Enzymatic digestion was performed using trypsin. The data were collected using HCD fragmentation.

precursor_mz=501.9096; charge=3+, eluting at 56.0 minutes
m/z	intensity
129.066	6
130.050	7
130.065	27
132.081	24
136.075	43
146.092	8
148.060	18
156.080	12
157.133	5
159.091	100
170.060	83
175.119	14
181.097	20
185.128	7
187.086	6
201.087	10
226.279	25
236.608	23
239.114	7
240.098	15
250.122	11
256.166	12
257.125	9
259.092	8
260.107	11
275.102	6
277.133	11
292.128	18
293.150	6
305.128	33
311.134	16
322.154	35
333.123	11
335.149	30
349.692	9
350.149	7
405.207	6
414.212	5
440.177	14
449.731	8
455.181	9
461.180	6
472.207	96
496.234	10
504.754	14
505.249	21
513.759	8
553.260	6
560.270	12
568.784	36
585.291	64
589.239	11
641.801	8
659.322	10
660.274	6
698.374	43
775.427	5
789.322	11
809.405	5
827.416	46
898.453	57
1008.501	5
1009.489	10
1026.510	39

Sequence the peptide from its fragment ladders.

The precursor ion at m/z 501.9096 carries charge 3+, so its neutral mass is 1502.707 Da.

The y ions, taken from the C-terminus, build up from water plus a proton (19.018):
y1 175.119: +156.101 = R
y2 335.149: +160.030 = C(+57.02)
y3 472.207: +137.058 = H
y4 585.291: +113.084 = L/I
y5 698.374: +113.083 = L/I
y6 827.416: +129.042 = E
y7 898.453: +71.037 = A
y8 1026.510: +128.057 = Q
The whole peptide (MH+) lies 477.20 above the last y ion, matching an unassigned stretch

So far the sequence reads [477.20 Da]QAELLHC[+57.0215]R, with masses in place of the unread parts. Mass does not tell L from I, so L stands for either.

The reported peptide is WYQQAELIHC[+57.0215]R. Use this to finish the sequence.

WYQ weighs 477.201, for the gap of 477.20.
Calculated mass 1502.709 Da; observed 1502.707 Da.

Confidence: 99%
Explained peaks:
y1: 175.119
y2: 335.149
y3: 472.207
y3(2+): 236.608
y4: 585.291
y4(2+): 293.150
y5: 698.374
y5(2+): 349.692
y6: 827.416
y6(2+): 414.212
y7: 898.453
y7(2+): 449.731
y8: 1026.510
y8(2+): 513.759
y10(2+): 659.322
b2: 350.149
y3-NH3: 455.181
y6-H2O: 809.405
y6-H2O(2+): 405.207
y8-H2O: 1008.501
y8-NH3: 1009.489
y8-H2O(2+): 504.754
y8-NH3(2+): 505.249
y9-H2O(2+): 568.784
b3-NH3: 461.180
b4-NH3: 589.239
b5-NH3: 660.274
b6-NH3: 789.322
a2: 322.154
precursor-NH3(3+): 496.234
internal-AE: 201.087
internal-QQ: 257.125
internal-YQ: 292.128
imm Y: 136.075
imm W: 159.091